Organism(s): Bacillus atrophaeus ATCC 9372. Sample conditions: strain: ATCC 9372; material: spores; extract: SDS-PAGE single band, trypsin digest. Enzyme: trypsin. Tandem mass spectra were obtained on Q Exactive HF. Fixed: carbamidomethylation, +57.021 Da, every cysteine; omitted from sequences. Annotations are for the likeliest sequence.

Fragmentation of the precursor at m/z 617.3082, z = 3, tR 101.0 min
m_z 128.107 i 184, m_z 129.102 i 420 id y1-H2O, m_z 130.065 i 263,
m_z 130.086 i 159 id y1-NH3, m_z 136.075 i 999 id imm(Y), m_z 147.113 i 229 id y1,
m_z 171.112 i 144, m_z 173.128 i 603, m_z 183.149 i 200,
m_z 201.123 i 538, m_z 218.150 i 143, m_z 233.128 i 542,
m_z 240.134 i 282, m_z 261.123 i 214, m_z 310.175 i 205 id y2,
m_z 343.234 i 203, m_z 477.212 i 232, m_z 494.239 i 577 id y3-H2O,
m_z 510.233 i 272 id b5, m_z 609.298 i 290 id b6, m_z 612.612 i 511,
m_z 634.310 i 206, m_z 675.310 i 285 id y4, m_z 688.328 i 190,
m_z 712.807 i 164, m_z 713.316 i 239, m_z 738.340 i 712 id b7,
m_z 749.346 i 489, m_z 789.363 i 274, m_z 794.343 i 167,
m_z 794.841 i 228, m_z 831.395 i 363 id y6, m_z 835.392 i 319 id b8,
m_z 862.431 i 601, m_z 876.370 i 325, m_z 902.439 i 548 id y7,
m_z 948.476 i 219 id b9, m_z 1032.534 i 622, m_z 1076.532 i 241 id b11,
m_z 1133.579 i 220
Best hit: DGSLHVEPIAGVYW[+15.9949]YK
ID confidence: 0.75